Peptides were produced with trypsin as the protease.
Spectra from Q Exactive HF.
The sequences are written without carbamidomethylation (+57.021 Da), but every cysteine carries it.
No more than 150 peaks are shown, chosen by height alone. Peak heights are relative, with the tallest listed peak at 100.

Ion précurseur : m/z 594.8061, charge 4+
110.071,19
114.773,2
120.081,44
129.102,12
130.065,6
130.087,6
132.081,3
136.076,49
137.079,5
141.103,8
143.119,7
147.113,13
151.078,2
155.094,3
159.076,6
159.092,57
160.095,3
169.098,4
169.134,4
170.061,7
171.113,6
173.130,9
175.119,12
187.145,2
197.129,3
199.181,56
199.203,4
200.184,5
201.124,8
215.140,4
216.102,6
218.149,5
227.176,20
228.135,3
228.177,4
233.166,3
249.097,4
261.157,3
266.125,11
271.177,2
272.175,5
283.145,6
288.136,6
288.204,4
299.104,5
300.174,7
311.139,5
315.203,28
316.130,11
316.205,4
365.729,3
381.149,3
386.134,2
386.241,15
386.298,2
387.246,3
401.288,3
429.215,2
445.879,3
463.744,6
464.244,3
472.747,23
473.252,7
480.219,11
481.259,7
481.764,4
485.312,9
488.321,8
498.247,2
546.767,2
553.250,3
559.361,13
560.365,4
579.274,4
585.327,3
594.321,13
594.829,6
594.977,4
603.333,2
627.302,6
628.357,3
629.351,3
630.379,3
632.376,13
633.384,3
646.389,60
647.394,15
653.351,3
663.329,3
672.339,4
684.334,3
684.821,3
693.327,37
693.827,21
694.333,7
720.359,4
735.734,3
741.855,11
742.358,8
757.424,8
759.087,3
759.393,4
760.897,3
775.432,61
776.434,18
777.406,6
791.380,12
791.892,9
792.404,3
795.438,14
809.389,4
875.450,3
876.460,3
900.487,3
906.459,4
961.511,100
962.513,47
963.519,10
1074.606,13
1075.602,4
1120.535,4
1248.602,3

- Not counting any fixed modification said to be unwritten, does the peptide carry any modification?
  Yes, it is modified: deamidation on Q9.

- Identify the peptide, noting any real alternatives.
  HQDVFSSAQ(+0.98)RLDPVYFVAPAK
Reliability: 0.90
Could also be: none

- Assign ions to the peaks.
  H immonium 110.07, F immonium 120.08, y1-H2O 129.10, y1-NH3 130.09, Y immonium 136.08, Y immonium iso1 137.08, y1 147.11, y2-NH3 201.12, y2 218.15, b2-NH3 249.10, b2 266.13, y3 315.20, y3 iso1 316.21, b3 381.15, y4 386.24, y4 iso1 387.25, b4 480.22, y5 485.31, b10++ 579.27, b11-NH3++ 627.30, y6 632.38, y6 iso1 633.38, b12-NH3++ 684.82, b12++ 693.33, b12++ iso1 693.83, b12++ iso2 694.33, b19+++ 720.36, b13++ 741.86, b13++ iso1 742.36, b14++ 791.38, y7 795.44, y16++ 875.45

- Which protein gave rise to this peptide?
  Laminin subunit gamma-2 (LAMC2, Q13753), residues 236 to 256.

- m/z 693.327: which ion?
  Identity of m/z 693.327: b12++ - the first 12 residues (HQDVFSSAQRLD), charge 2+.

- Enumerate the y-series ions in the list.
  y1, y2, y3, y4, y5, y6, y7 and y16.

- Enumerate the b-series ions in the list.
  b2, b3, b4, b10, b12, b13, b14 and b19.